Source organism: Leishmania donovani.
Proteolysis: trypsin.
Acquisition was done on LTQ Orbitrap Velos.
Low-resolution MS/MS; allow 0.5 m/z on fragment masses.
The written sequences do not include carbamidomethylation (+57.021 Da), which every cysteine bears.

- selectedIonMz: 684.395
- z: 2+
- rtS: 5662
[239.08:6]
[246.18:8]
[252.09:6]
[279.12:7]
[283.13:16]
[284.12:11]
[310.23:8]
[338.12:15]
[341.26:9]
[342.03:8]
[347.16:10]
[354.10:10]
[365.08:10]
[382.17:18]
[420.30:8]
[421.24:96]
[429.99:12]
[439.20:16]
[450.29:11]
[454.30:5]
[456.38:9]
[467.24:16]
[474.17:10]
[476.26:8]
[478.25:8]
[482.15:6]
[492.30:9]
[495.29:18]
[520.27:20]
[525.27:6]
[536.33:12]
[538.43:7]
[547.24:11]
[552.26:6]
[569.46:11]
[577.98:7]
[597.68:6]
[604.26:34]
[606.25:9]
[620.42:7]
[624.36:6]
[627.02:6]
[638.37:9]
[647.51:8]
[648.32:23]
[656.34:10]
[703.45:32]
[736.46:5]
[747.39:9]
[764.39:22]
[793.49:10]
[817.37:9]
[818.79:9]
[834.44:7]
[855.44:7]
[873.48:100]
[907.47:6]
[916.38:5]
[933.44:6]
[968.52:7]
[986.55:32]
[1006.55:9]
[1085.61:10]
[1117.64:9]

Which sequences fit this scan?
PGQVLGLVGANGTGK
Confidence: 99%

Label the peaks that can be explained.
b3 at 283.13, a4 at 354.10, b4-NH3 at 365.08, b4 at 382.17, a5 at 467.24, y5 at 476.26, b5-NH3 at 478.25, b5 at 495.29, y6 at 547.24, b6 at 552.26, y7 at 604.26, b7-H2O at 647.51, b7-NH3 at 648.32, y8 at 703.45, a8 at 736.46, b8-NH3 at 747.39, b8 at 764.39, a9 at 793.49, y10-H2O at 855.44, y10 at 873.48, y11-H2O at 968.52, y11 at 986.55, b11 at 1006.55, y12 at 1085.61